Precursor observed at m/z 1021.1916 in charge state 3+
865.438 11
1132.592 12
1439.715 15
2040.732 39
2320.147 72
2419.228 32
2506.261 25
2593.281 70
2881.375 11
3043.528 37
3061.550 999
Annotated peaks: 3061.55 -> p
Possible identities:
1. GGHERPPSPGLRGLLT(+79.97)DSPAATVLAEARR (long shot)
2. EEALLS(+79.97)VLTERRAFRPYGLHGGEPGAR (long shot)
3. EEALLSVLT(+79.97)ERRAFRPYGLHGGEPGAR (long shot)
Precursor neutral mass: 3060.553 Da

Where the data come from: Species: Homo sapiens. Experimental condition: material: esophageal biopsy. Protease for the digest: trypsin. Spectrometer: timsTOF Pro 2.